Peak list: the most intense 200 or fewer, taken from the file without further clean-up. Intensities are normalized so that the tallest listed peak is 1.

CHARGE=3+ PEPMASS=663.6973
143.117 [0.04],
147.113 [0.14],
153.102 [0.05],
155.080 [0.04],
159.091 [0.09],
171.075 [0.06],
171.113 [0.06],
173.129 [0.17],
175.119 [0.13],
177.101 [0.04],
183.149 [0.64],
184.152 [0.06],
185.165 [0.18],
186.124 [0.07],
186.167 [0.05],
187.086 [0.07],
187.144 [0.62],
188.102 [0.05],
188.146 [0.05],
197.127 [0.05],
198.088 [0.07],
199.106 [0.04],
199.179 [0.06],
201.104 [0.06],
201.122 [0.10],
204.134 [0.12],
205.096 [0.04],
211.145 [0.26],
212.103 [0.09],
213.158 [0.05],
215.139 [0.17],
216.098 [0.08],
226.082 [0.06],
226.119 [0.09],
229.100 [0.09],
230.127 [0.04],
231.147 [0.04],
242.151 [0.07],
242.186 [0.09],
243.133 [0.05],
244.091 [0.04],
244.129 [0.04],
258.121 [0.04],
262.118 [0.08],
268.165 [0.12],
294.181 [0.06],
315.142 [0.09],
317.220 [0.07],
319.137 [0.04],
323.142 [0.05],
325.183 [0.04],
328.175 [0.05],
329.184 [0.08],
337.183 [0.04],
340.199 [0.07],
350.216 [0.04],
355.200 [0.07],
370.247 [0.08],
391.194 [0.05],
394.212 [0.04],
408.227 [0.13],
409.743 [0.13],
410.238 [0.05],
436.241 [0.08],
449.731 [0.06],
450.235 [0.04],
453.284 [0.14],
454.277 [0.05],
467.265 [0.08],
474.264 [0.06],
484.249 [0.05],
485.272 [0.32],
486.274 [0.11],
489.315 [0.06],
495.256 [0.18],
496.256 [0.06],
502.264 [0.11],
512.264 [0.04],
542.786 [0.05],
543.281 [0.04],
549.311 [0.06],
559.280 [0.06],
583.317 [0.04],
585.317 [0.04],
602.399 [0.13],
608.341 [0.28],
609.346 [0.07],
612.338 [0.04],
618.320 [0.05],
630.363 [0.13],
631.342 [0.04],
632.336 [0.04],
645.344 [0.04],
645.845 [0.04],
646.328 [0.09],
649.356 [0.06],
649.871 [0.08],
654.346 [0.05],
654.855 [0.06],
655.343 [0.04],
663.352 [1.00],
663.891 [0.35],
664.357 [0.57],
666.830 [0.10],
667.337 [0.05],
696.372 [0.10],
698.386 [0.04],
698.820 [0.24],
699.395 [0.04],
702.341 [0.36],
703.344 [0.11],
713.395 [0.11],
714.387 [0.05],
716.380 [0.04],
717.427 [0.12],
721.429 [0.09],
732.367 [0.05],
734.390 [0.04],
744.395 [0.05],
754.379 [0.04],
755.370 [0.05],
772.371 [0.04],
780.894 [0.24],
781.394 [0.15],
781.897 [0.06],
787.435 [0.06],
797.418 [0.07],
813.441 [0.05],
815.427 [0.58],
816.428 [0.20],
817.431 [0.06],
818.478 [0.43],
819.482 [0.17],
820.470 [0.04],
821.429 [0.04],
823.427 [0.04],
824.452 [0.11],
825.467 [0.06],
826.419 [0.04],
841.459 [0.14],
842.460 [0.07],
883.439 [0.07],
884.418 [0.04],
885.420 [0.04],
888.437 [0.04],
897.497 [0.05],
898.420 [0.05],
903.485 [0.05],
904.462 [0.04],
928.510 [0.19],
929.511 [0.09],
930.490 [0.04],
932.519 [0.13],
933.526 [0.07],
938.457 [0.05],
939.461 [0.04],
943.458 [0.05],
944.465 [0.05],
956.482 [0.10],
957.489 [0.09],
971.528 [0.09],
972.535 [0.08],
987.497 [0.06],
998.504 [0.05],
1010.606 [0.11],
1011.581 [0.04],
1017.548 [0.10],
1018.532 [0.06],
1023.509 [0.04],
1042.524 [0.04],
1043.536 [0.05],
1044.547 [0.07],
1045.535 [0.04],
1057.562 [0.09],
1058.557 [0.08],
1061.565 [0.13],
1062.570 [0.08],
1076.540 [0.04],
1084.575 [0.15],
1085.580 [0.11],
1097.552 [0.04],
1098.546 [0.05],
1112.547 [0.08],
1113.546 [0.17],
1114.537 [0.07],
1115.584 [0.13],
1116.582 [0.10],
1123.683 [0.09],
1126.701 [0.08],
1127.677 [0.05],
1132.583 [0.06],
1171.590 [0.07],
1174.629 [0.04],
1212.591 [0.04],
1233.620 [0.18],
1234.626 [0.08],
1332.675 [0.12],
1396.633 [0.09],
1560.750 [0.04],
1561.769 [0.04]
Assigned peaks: 147.11 y1 +K, 294.18 y2 +F, 408.23 y3 +N, 495.26 y4 +S, 608.34 y5 +L, 721.43 y6 +I, 818.48 y7 +P, 409.74 y7^2, 932.52 y8 +N, 1061.57 y9 +E, 502.26 b6, 559.28 b7 +G, 702.34 b8 +E(me), 815.43 b9 +I, 928.51 b10 +I, 1057.56 b11 +E, 1171.59 b12 +N, 391.19 y3-NH3, 1044.55 y9-NH3, 199.11 b2-NH3, 484.25 b6-H2O, 797.42 b9-H2O, 474.26 a6, 787.44 a9, 496.26 y4+i, 609.35 y5+i, 703.34 b8+i, 816.43 b9+i, 817.43 b9+2i, 819.48 y7+i, 929.51 b10+i, 933.53 y8+i, 1058.56 b11+i, 1062.57 y9+i
ID: KSTAGGGE(me)IIENPILSNFK
Confidence in the match: high
Mods: methylation on E8
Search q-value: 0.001
Order not fixed by the main ion series: K1-G6

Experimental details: This sample is of Maribacter sp. MAR_2009_72 origin. Sample conditions: strain: MAR_2009_72 (DSM 29384); material: cells; medium: HaHa_100V with 0.3 g/L casamino acids; treatment: galactose; dose: 2 g/L; time: harvest at OD600 0.25. Digestion protease: trypsin. The measurements used Q Exactive HF as the mass spectrometer and HCD for fragmentation.